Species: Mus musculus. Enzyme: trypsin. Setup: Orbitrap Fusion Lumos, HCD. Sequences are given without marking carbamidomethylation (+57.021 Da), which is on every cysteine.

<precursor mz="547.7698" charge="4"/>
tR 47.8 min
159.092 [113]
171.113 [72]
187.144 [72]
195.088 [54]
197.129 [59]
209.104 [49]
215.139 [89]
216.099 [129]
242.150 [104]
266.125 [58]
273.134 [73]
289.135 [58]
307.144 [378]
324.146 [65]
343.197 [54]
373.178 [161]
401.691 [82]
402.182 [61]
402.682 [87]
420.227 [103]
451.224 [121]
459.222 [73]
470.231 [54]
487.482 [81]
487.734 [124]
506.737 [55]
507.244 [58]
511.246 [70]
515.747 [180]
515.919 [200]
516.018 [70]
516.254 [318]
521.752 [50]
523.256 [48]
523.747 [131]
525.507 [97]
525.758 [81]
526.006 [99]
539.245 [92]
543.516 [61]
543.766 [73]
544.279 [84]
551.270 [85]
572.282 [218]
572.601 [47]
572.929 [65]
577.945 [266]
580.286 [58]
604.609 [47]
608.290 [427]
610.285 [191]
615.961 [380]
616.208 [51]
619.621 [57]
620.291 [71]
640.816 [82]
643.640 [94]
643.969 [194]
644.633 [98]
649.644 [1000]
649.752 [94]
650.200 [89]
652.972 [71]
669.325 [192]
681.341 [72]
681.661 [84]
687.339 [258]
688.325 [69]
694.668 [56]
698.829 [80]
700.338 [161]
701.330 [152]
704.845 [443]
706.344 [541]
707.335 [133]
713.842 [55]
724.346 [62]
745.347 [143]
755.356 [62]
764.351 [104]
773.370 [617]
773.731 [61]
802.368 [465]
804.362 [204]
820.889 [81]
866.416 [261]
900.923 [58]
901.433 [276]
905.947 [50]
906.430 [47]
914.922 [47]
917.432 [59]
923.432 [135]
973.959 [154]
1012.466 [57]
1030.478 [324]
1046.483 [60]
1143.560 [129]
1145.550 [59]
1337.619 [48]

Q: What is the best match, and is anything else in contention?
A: AGLTNWHAGHIEVGHGMICK
Certainty: 99%

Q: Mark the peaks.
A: 159.092: immonium W; 171.113: internal GL; 187.144: internal LT-CO; 195.088: internal GH; 197.129: internal LT-H2O; 209.104: internal HA; 215.139: internal LT; 216.099: internal TN; 242.150: b3; 266.125: internal HAG; 289.135: y2-H2O; 307.144: y2; 324.146: internal WH; 343.197: b4; 373.178: y6 2+; 401.691: y7 2+; 420.227: y3; 451.224: y8 2+; 470.231: y13 3+; 487.482: y17 4+; 487.734: y17 4+ isotope; 506.737: y9-H2O 2+; 515.747: y9 2+; 515.919: y14 3+; 516.254: y14 3+ isotope; 523.256: b10 2+; 543.516: prec-NH3 4+; 543.766: prec-NH3 4+ isotope; 551.270: y4; 572.282: y10 2+; 577.945: y15 3+; 608.290: y5; 615.961: y16 3+; 640.816: y11 2+; 649.644: y17 3+; 669.325: y12 2+; 687.339: y18 3+; 704.845: y13 2+; 706.344: y19 3+; 713.842: b14-NH3 2+; 745.347: y6; 773.370: y14 2+; 802.368: y7; 866.416: y15 2+; 901.433: y8; 914.922: y16-NH3 2+; 923.432: y16 2+; 973.959: y17 2+; 1012.466: y9-H2O; 1030.478: y9; 1143.560: y10